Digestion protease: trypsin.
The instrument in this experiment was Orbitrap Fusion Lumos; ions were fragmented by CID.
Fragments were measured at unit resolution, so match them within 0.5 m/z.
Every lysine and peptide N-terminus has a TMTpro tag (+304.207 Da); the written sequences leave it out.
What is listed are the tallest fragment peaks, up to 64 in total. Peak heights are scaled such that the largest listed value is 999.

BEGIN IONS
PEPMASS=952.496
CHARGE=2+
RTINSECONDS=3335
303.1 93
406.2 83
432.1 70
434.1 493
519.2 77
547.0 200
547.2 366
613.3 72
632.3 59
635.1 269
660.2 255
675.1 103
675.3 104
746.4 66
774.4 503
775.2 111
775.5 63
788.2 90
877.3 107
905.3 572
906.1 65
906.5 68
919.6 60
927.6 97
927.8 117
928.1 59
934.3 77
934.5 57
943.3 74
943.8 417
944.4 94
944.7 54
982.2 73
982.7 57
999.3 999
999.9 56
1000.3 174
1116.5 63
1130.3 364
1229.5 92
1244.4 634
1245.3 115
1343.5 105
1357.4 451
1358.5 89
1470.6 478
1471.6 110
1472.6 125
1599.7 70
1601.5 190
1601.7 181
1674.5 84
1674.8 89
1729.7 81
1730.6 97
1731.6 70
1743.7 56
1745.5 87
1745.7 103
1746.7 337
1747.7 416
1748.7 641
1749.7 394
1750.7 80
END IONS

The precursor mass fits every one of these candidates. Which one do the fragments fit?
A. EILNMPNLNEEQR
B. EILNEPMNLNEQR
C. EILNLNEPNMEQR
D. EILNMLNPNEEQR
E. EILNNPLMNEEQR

Candidate A, EILNMPNLNEEQR. b and y ions with a match: 20 for A, 16 for B, 13 for C, 18 for D and 17 for E.

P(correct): 0.99
Peak identities:
* 303.1 = y2
* 432.1 = y3
* 675.3 = y5
* 788.2 = y6
* 999.3 = y8
* 1130.3 = y9
* 1244.4 = y10
* 1357.4 = y11
* 1470.6 = y12
* 434.1 = b1
* 547.2 = b2
* 660.2 = b3
* 774.4 = b4
* 905.3 = b5
* 1116.5 = b7
* 1229.5 = b8
* 1343.5 = b9
* 1472.6 = b10
* 1601.5 = b11
* 1729.7 = b12
* 982.2 = y8-NH3
* 406.2 = a1
* 519.2 = a2
* 632.3 = a3
* 746.4 = a4
* 877.3 = a5
* 943.8 = prec-H2O^2
* 1245.3 = y10 M+1
* 1358.5 = y11 M+1
* 1471.6 = y12 M+1
* 1730.6 = b12 M+1